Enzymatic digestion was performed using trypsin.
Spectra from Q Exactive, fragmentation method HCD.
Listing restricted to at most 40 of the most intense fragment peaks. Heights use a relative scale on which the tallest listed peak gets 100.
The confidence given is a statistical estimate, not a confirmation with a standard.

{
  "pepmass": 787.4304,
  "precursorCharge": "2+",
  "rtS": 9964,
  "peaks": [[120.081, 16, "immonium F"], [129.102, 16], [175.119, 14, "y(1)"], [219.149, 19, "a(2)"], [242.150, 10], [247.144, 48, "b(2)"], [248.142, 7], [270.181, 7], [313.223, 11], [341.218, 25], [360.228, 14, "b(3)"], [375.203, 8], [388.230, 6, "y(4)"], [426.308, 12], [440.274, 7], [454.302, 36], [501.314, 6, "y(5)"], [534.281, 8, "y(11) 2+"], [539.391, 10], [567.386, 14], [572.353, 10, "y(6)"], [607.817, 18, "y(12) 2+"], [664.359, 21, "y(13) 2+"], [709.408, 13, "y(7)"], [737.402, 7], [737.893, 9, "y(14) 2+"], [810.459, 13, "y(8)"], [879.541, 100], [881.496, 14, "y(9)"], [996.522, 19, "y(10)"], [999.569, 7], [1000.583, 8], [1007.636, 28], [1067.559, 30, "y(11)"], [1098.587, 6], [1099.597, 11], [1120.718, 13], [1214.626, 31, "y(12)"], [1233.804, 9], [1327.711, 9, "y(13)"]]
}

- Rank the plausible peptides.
  VFIFADATHAIAAAR
Match confidence: secure, 99%
Could also be: none in contention

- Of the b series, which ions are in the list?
  b2 and b3.

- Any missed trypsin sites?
  Zero missed sites.

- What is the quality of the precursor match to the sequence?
  That is an error of +3.2 ppm, since the calculated m/z is 787.4279.